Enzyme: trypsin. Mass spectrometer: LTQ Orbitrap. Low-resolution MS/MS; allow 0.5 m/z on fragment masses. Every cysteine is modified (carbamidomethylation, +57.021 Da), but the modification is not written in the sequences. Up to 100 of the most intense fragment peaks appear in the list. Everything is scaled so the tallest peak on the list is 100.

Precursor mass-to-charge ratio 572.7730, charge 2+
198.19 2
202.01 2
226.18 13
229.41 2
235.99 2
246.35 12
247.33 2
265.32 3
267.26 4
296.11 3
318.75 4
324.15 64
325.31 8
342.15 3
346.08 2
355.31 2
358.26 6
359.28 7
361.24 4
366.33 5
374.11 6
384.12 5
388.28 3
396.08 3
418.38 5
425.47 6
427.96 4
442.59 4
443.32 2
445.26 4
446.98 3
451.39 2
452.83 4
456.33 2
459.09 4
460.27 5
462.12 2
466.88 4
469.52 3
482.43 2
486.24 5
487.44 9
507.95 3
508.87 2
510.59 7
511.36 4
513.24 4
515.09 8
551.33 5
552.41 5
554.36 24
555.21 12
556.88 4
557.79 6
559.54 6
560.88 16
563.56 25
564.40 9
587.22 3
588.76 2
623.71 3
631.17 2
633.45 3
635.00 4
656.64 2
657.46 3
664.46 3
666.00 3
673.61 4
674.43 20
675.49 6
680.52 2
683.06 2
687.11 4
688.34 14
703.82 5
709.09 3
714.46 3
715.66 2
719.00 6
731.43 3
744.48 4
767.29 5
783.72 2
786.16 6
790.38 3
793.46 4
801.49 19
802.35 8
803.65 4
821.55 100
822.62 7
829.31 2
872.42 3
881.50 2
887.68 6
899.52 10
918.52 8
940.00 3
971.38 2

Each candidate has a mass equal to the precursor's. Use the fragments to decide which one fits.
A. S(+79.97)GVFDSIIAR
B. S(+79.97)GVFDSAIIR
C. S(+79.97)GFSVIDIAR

A = S(+79.97)GVFDSIIAR.

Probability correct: 0.99
Fragment ions: 821.55 [y7+], 324.15 [b3+], 674.43 [y6+], 801.49 [b8-H3PO4+], 688.34 [b7-H3PO4+], 226.18 [b3-H3PO4+], 246.35 [y2+], 899.52 [b8+], 802.35 [b8-H3PO4+ M+1], 359.28 [y3+], 822.62 [y7+ M+1], 675.49 [y6+ M+1], 657.46 [y6-NH3+], 872.42 [b9-H3PO4+], 296.11 [a3+], 881.50 [b8-H2O+]